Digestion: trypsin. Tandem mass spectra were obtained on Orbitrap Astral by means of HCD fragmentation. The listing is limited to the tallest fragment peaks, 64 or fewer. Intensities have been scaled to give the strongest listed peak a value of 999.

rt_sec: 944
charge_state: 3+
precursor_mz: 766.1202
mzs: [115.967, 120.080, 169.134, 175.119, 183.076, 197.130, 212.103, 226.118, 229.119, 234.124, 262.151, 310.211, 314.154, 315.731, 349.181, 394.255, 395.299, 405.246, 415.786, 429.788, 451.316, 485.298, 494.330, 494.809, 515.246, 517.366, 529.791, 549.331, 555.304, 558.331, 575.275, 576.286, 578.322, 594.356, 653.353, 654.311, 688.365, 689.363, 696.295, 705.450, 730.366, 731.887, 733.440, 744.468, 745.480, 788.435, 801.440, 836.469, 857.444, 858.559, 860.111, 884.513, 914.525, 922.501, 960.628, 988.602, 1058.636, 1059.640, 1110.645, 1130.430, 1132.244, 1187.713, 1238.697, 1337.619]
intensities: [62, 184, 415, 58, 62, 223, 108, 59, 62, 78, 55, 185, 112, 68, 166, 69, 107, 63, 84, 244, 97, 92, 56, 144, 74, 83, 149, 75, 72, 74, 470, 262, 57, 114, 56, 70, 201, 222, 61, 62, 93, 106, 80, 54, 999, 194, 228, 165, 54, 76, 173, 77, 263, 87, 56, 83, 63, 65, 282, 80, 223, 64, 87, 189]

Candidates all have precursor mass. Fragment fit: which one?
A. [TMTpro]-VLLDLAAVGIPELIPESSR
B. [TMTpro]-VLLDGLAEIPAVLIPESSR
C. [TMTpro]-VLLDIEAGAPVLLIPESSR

The answer is C. Matched fragment ions of the b and y series: 9 for A, 8 for B and 13 for C.

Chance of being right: 99%
Matched peaks: {"b4": 745.48, "y5": 575.28, "y10": 1110.65, "y8": 914.53, "y7": 801.44, "y6": 688.37, "internal-PVL": 310.21, "y3": 349.18, "y12": 1238.70, "b2": 517.37, "b5": 858.56, "b7 iso1": 1059.64, "b7": 1058.64, "internal-GAP": 226.12, "y1": 175.12, "y2": 262.15}